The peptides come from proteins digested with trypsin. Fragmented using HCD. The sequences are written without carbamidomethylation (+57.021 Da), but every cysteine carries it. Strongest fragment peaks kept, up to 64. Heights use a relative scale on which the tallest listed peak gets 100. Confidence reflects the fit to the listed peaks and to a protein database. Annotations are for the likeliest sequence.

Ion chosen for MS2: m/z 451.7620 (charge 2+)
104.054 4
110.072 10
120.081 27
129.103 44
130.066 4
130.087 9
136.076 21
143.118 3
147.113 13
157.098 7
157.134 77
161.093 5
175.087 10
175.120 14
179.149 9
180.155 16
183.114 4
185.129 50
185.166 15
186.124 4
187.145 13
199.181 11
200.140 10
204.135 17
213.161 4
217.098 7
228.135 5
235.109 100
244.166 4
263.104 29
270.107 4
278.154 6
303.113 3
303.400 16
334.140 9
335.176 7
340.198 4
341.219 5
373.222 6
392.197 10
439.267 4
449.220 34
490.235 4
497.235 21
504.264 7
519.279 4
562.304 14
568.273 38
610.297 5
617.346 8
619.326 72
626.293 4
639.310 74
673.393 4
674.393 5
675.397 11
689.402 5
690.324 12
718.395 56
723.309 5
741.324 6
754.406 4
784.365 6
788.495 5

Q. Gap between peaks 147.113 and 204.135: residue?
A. Between the peaks lies a gap of 57.022, matching glycine (G), for which the residue mass is 57.021.

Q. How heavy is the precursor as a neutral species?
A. 901.509 Da = 2 × (m/z − 1.00728).

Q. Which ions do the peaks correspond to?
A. y1+ = 147.113, y2+ = 204.135, y3+ = 335.176, y4+ = 392.197, y5+ = 449.220, y6+ = 562.304, y7+ = 619.326, y8+ = 718.395, b2+ = 185.129, b4+ = 341.219, y1-H2O+ = 129.103, y1-NH3+ = 130.087, y2-H2O+ = 186.124, a2+ = 157.134, internal-GIG = 228.135, internal-GGMG = 303.113, M immonium = 104.054

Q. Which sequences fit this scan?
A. ALVGIGGMGK
P(correct): 0.99

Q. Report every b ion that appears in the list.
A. b2 and b4.